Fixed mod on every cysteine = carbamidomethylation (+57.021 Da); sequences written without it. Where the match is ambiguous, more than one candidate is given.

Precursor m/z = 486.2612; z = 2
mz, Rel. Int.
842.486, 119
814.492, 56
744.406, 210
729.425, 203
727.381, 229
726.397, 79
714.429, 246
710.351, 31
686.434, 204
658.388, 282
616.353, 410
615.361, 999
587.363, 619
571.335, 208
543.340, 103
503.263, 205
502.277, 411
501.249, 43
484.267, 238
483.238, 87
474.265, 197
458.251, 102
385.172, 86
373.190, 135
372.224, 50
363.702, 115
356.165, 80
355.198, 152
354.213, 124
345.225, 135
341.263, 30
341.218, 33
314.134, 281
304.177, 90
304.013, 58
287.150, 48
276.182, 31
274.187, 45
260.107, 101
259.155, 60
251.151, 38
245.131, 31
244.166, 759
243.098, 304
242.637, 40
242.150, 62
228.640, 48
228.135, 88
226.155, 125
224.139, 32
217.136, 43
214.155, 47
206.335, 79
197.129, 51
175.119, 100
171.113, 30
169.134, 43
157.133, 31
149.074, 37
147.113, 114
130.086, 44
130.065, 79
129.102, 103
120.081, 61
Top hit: (ac)-AEAALEAVR 99%
PTMs: acetylation on the N-terminus | Formula: C41H70N12O15 | Precursor error: -0.5 ppm | Intensity explained: 18% | Backbone bonds with an ion: 7 of 8 | Observed mass: 970.508 Da
Assigned peaks: 175.119 [y1] | 274.187 [y2] | 345.225 [y3] | 474.265 [y4] | 658.388 [y6] | 729.425 [y7] | 243.098 [b2] | 314.134 [b3] | 385.172 [b4]
Looks chimeric with: RFPTLVQLMQPK/3 at m/z 486.61, with 147.113 [y1] | 244.166 [y2] | 304.177 [b2] | 372.224 [y3] | 502.277 [b4] | 503.263 [y4] | 615.361 [b5] | 714.429 [b6] | 744.406 [y6] | 842.486 [b7]

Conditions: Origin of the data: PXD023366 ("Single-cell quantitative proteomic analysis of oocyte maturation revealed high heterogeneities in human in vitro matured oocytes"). Sample species: Homo sapiens. The sample: material: oocyte (single cell); time: germinal vesicle stage; treatment: none (immature). Protein digestion was performed with trypsin. Precursors were fragmented using HCD; instrument: Q Exactive HF.